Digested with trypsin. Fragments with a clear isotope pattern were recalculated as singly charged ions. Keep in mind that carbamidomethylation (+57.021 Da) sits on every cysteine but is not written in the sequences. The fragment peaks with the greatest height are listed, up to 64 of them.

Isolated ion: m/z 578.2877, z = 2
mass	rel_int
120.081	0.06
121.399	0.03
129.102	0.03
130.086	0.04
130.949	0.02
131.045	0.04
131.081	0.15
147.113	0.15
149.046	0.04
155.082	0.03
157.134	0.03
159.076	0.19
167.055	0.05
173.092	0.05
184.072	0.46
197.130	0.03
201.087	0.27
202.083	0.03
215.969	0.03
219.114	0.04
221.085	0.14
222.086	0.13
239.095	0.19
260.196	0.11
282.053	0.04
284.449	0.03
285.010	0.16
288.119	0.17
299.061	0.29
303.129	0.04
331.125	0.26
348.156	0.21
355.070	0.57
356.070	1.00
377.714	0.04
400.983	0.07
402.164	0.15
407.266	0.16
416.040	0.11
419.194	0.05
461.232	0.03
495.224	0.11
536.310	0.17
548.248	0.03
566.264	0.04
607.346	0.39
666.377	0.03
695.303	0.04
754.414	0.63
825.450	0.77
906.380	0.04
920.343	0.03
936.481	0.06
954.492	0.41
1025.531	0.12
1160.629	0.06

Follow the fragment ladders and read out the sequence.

Precursor record: m/z 578.2877 | charge 2+ | neutral mass 1154.561 Da.

y series (read from the C-terminus; start 19.018, water plus a proton):
y1 147.113: +128.095 = K
y2 260.196: +113.083 = L/I
y3 407.266: +147.070 = F
y4 536.310: +129.044 = E
y5 607.346: +71.036 = A
y6 754.414: +147.068 = F
y7 825.450: +71.036 = A
y8 954.492: +129.042 = E
y9 1025.531: +71.039 = A
How far from the last y ion to MH+? 130.04 = S with the terminal +43.01

b ladder (N-terminus first), start = proton (1.007):
b1 131.045: +130.038 = S with the terminal +43.01
b2 202.083: +71.038 = A
b3 331.125: +129.042 = E
b4 402.164: +71.039 = A

Peptide matched to the spectrum: [Carbamyl]-SAEAFAEFIK, computed mass 1154.561 Da. Telling L from I takes more than these masses.

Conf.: 90%
Peak labels:
* 120.081 = immonium F
* 129.102 = y_1-H2O+
* 130.086 = y_1-NH3+
* 131.045 = b_1+
* 147.113 = y_1+
* 173.092 = internal-AE-CO
* 184.072 = b_2-H2O+
* 201.087 = internal-AE
* 202.083 = b_2+
* 219.114 = internal-AF
* 260.196 = y_2+
* 303.129 = a_3+
* 331.125 = b_3+
* 348.156 = internal-EAF
* 377.714 = y_6++
* 402.164 = b_4+
* 407.266 = y_3+
* 419.194 = internal-AEAF
* 495.224 = internal-FAEF
* 536.310 = y_4+
* 607.346 = y_5+
* 754.414 = y_6+
* 825.450 = y_7+
* 936.481 = y_8-H2O+
* 954.492 = y_8+
* 1025.531 = y_9+